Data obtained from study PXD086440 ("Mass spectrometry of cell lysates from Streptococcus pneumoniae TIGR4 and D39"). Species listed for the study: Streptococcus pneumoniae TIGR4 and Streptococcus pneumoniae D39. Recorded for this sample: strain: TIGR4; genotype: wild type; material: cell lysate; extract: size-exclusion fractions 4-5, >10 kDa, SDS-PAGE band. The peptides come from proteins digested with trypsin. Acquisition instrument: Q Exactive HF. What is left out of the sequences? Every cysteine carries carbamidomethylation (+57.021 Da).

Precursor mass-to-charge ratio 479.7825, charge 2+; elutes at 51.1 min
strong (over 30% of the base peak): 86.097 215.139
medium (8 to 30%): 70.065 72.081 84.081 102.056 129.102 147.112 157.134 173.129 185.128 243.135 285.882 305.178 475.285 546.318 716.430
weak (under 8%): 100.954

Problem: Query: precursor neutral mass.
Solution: Computed: 957.550 Da. Method: (m/z − 1.00728) × 2.

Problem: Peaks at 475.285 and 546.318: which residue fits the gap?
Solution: The two peaks differ by 71.033; this matches alanine (A), residue mass 71.037.

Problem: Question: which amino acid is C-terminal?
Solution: Lysine, symbol K.

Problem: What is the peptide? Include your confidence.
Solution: LEGIAGLSAK
How sure: confident, 99%

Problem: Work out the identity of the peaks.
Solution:
ion	m/z
imm L/I	86.097
a2+	215.139
y1+	147.112
b2+	243.135
y8+	716.430
y1-H2O+	129.102
IA-CO internal	157.134
imm E	102.056
y3+	305.178
y6+	546.318
IA internal	185.128
y5+	475.285
imm K-NH3	84.081

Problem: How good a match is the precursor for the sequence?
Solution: The calculated m/z is 479.7820, so the error is +1.0 ppm.

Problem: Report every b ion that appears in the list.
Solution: b2.

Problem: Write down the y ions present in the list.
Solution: y1, y3, y5, y6 and y8.

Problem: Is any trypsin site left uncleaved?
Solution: The peptide contains none.